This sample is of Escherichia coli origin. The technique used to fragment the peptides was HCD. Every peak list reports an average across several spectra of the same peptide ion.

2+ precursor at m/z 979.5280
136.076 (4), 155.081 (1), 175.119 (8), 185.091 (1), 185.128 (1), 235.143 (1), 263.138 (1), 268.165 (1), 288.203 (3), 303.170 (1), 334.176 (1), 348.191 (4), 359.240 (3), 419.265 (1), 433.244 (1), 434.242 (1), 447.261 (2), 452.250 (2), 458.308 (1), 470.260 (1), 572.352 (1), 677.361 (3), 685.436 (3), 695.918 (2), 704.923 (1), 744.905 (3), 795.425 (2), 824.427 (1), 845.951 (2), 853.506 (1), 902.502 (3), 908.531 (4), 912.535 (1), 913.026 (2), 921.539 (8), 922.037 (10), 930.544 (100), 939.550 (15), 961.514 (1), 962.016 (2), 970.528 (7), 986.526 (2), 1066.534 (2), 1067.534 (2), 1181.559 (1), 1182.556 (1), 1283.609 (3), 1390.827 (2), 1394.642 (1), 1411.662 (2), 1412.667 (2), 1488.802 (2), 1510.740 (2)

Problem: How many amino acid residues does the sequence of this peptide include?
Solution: Residue count: 19.

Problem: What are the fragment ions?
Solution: y1 (175.119), y2 (288.203), y3 (359.240), y4 (458.308), y5 (572.352), y6 (685.436), y14 (1488.802), y14++ (744.905), y15++ (795.425), y16++ (845.951), b2 (155.081), b3 (268.165), b5 (470.260), b5-H2O (452.250), precursor-H2O++ (970.528)

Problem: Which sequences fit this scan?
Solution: GPLTTPVGGGIRS(sulf)LNVALR 0.99

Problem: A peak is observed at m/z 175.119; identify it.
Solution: That's y1 at m/z 175.119, in other words the last residue (R), charge 1+.

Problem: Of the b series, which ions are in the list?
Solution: b2, b3 and b5.